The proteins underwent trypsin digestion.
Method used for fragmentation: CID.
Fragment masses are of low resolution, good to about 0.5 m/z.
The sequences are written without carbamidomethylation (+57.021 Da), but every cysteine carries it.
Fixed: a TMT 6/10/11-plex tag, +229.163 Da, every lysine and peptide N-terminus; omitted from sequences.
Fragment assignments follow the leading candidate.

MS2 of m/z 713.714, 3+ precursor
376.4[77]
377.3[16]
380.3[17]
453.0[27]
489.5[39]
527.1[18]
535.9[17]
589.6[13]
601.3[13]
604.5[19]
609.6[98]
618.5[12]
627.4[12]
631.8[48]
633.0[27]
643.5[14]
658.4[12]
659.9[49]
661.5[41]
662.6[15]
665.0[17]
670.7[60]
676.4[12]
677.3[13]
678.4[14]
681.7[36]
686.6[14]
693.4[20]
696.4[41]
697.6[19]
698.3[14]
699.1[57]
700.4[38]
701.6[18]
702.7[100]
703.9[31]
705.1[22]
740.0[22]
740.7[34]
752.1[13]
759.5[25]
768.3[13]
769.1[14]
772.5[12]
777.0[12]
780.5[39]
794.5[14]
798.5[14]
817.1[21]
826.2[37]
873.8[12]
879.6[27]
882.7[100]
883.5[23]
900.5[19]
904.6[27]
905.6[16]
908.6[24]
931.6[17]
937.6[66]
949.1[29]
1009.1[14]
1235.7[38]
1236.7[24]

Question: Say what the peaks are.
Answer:
- y(1)+, 376.4
- y(2)+, 489.5
- y(3)+, 604.5
- y(4)+, 661.5
- y(6)+, 904.6
- y(6)++, 453.0
- b(4)+, 772.5
- b(5)+, 900.5
- b(8)+, 1235.7
- b(8)++, 618.5
- b(10)++, 740.0
- b(12)++, 826.2
- b(13)++, 882.7
- y(4)-H2O+, 643.5
- b(7)-H2O++, 535.9
- b(8)-H2O++, 609.6
- b(9)-H2O++, 702.7
- b(11)-H2O++, 759.5
- b(12)-H2O++, 817.1
- y(1)+ isotope, 377.3
- y(4)+ isotope, 662.6
- y(6)+ isotope, 905.6
- b(8)+ isotope, 1236.7

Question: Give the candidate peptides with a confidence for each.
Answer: {"QDWLQTSFWGGDLK": "99%"}

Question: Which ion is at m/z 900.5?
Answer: m/z 900.5 = b(5)+; the first 5 residues (QDWLQ), charge 1+.

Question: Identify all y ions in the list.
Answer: y1, y2, y3, y4 and y6.

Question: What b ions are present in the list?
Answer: b4, b5, b8, b10, b12 and b13.

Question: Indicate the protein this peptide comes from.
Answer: Dipeptidyl peptidase 2 (Dpp7, Q9ET22), residues 402 to 415.